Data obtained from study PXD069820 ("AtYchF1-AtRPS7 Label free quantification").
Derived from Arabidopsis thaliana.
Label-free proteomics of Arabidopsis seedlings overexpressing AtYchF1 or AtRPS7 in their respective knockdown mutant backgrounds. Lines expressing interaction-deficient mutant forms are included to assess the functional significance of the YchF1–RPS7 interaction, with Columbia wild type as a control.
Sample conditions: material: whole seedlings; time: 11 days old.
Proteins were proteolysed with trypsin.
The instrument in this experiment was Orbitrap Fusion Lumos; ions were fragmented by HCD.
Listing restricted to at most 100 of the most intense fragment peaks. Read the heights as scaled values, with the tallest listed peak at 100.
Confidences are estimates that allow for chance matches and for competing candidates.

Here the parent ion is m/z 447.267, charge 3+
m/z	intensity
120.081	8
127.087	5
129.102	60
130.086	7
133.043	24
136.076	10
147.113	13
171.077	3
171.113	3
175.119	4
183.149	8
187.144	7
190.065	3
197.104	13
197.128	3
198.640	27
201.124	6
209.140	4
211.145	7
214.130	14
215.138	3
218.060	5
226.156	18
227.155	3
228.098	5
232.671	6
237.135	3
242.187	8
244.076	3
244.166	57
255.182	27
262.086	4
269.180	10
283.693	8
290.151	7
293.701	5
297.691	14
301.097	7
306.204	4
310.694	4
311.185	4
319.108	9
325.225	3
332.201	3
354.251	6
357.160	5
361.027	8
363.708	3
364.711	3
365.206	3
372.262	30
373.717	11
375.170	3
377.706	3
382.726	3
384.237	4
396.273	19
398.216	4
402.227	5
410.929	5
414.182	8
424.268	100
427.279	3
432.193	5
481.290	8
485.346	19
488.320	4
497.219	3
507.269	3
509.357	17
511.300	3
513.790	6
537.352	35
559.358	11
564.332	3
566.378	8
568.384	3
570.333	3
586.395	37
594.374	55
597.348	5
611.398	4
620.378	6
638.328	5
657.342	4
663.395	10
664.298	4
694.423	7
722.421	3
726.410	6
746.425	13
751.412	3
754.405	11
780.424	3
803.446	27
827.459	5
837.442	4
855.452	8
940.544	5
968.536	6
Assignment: GRPLLGC[Carbamidomethyl]TIKPK, confident, 99%
Modified residues: carbamidomethylation on C7 | Chemical formula: C59H106N18O15S | Theoretical neutral mass: 1338.7806 Da | Bonds covered: 10 of 11 | Observed mass: 1338.779 Da | Peptide ends: one end was not made by the enzyme
Ion assignments: 147.113 [y1], 244.166 [y2], 372.262 [y3], 485.346 [y4], 586.395 [y5], 293.701 [y5²⁺], 746.425 [y6], 373.717 [y6²⁺], 803.446 [y7], 402.227 [y7²⁺], 214.130 [b2], 311.185 [b3], 424.268 [b4], 537.352 [b5], 269.180 [b5²⁺], 594.374 [b6], 297.691 [b6²⁺], 754.405 [b7], 377.706 [b7²⁺], 855.452 [b8], 968.536 [b9], 597.348 [b11²⁺], 129.102 [y1-H2O], 130.086 [y1-NH3], 226.156 [y2-H2O], 354.251 [y3-H2O], 568.384 [y5-H2O], 364.711 [y6-H2O²⁺], 365.206 [y6-NH3²⁺], 197.104 [b2-NH3], 837.442 [b8-H2O], 396.273 [a4], 509.357 [a5], 566.378 [a6], 726.410 [a7], 827.459 [a8], 940.544 [a9], 171.113 [int LG], 183.149 [int PL-CO], 187.144 [int TI-CO], 190.065 [int GC[Carbamidomethyl]-CO], 197.128 [int TI-H2O], 211.145 [int PL], 215.138 [int TI], 218.060 [int GC[Carbamidomethyl]], 242.187 [int IK], 244.076 [int C[Carbamidomethyl]T-H2O], 262.086 [int C[Carbamidomethyl]T], 301.097 [int GC[Carbamidomethyl]T-H2O], 319.108 [int GC[Carbamidomethyl]T], 357.160 [int C[Carbamidomethyl]TI-H2O], 375.170 [int C[Carbamidomethyl]TI], 432.193 [int LGC[Carbamidomethyl]T], 133.043 [imm(C(cam))]